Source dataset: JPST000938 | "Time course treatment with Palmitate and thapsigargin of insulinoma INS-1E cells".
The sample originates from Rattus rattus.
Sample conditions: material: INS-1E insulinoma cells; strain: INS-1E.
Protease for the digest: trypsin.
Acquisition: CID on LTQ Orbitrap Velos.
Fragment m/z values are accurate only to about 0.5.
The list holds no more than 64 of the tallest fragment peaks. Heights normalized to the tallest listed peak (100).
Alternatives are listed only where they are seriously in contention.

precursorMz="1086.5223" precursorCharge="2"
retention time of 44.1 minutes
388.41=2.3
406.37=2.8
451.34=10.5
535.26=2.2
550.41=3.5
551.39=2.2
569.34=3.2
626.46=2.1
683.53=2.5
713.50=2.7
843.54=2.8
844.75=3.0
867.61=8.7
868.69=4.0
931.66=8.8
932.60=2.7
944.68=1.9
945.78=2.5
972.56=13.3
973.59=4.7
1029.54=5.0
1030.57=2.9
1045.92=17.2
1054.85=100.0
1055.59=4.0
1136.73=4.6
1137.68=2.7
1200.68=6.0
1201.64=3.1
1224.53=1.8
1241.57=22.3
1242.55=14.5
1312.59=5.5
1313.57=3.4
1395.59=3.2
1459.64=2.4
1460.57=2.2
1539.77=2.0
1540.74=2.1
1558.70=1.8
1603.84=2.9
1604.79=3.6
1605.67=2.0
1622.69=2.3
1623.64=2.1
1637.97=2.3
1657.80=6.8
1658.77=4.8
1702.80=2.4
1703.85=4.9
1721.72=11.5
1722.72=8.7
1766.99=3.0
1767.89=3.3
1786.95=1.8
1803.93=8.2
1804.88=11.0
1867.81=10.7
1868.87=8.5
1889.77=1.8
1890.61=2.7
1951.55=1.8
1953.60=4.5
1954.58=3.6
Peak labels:
| m/z | ion |
|---|---|
| 406.37 | b1 |
| 451.34 | y1 |
| 550.41 | y2 |
| 569.34 | b2 |
| 626.46 | b3 |
| 683.53 | b4 |
| 713.50 | y3 |
| 931.66 | y5 |
| 932.60 | y5 M+1 |
| 972.56 | b6 |
| 973.59 | b6 M+1 |
| 1200.68 | y8 |
| 1201.64 | y8 M+1 |
| 1241.57 | b9 |
| 1242.55 | b9 M+1 |
| 1312.59 | b10 |
| 1313.57 | b10 M+1 |
| 1459.64 | b11 |
| 1460.57 | b11 M+1 |
| 1603.84 | y12 |
| 1604.79 | b12-18 |
| 1605.67 | b12-18 M+1 |
| 1622.69 | b12 |
| 1623.64 | b12 M+1 |
| 1703.85 | b13-18 |
| 1721.72 | b13 |
| 1722.72 | b13 M+1 |
Ranking:
* [iTRAQ8plex]-TYGGC[Carbamidomethyl]EGPDAM[Oxidation]YVK[iTRAQ8plex] 0.90
PTMs: an iTRAQ 8-plex tag on the N-terminus, carbamidomethylation on C5, oxidation on M11 and an iTRAQ 8-plex tag on K14 | Precursor mass error: -8.7 ppm | Backbone bonds with an ion: 10 of 13 | Precursor neutral mass: 2171.030 Da